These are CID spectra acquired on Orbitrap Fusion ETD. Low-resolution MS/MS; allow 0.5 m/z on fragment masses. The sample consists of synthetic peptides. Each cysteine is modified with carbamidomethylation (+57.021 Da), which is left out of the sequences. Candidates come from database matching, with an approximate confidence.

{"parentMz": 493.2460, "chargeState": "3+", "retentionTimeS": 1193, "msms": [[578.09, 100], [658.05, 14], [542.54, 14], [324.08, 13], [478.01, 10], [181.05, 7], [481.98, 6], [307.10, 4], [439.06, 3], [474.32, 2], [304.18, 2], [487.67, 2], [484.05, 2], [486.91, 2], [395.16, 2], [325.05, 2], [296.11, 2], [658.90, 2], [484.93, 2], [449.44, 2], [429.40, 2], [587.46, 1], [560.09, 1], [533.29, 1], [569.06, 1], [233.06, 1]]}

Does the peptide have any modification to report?
No reportable modification.

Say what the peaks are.
474.32 -> y4, 478.01 -> y10++, 542.54 -> y11++, 578.09 -> y12++, 658.05 -> y13++, 439.06 -> y13+++, 324.08 -> b2, 487.67 -> p-H2O+++

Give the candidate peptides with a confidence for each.
YCAEGGGPVLGRNK
Est. probability: 0.99

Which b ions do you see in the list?
b2.

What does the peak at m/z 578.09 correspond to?
mz=578.09; ion=y12++; description=the last 12 residues (AEGGGPVLGRNK), charge 2+

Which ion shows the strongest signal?
m/z 578.09 is assigned as y12++, that is, the last 12 residues (AEGGGPVLGRNK), charge 2+.